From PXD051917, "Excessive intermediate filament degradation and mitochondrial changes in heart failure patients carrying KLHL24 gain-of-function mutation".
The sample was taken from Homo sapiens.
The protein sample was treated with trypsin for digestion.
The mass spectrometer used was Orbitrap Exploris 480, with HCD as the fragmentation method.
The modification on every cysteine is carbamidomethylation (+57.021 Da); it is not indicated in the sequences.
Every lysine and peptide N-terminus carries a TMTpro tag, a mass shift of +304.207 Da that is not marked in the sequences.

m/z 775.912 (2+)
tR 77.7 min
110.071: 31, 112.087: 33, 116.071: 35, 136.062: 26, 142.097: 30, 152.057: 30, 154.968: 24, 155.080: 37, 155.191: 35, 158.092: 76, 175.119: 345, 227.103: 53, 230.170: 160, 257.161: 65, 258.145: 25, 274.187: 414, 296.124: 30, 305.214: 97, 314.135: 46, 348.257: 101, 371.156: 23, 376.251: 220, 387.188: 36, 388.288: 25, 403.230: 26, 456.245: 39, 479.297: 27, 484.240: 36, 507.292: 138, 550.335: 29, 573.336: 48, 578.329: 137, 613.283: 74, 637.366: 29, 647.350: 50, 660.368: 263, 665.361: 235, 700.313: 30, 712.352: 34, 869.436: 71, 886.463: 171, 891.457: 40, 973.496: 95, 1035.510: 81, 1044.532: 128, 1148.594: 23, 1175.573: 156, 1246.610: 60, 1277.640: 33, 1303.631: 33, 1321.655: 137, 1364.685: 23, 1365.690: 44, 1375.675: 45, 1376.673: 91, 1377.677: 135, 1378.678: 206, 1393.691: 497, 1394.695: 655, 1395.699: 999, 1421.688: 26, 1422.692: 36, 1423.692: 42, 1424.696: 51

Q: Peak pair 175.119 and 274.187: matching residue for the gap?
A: A residue mass of 99.068, that of valine (V), matches the observed gap of 99.068.

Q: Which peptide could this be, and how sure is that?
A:
1) AMASPESGLEVR (99%)

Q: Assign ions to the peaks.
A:
274.187 → y2
175.119 → y1
660.368 → y6
665.361 → b4
376.251 → b1
886.463 → y8
1175.573 → y11
507.292 → b2
578.329 → b3
1044.532 → y10
348.257 → a1
305.214 → cleaved tag
973.496 → y9
1035.510 → b8
158.092 → y1-NH3
613.283 → int(PESGLE)
869.436 → y8-NH3
257.161 → y2-NH3
227.103 → int(PE)
647.350 → b4-H2O
573.336 → y5
314.135 → int(SPE)
891.457 → b6
387.188 → int(ESGL)
484.240 → int(PESGL)
112.087 → imm R-NH3
1277.640 → b10
296.124 → int(SPE-H2O)
550.335 → a3
637.366 → a4
479.297 → a2
403.230 → y3
258.145 → int(SGL)
1148.594 → b9
371.156 → int(PESG)

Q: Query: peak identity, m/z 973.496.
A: The annotation at m/z 973.496 is y9, which stands for the last 9 residues (SPESGLEVR), charge 1+.